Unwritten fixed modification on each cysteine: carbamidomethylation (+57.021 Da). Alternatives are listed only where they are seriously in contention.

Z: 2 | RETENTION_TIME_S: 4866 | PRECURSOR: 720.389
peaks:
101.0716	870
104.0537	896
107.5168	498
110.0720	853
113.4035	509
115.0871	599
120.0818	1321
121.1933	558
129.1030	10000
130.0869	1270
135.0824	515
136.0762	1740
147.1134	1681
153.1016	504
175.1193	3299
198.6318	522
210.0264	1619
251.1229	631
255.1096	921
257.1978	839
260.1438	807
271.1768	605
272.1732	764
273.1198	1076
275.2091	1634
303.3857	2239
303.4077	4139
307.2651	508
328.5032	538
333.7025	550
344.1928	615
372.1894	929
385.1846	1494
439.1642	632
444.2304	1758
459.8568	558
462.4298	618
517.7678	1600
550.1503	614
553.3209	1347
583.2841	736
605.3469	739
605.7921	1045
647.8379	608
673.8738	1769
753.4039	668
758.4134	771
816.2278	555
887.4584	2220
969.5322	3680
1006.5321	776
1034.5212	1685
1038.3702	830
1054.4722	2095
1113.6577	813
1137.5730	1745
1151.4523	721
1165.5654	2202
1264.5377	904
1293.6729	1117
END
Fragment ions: 147.1134 y1 +K, 275.2091 y2 +K, 553.3209 y4 +FM, 753.4039 y6 +AE, 344.1928 b5^2, 758.4134 b6 +A, 887.4584 b7 +E, 444.2304 b7^2, 1034.5212 b8 +F, 517.7678 b8^2, 1165.5654 b9 +M, 583.2841 b9^2, 1293.6729 b10 +K, 129.1030 y1-H2O, 130.0869 y1-NH3, 257.1978 y2-H2O, 1006.5321 a8, 1137.5730 a9, 104.0537 imm(M), 110.0720 imm(H), 120.0818 imm(F)
Match: FRVFHAEFMKK
Conf.: firm
Alternative assignments: none close
PTMs: none
Molecular formula: C69H102N18O14S
Monoisotopic mass: 1438.7544 Da
Share of listed intensity explained: 46%
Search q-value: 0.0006
Protein: alanine transaminase (Alat, Q9VYD9)
Neutral mass: 1438.763 Da

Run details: The sample derives from Drosophila melanogaster. Enzyme: trypsin. The peptide ions were fragmented by HCD.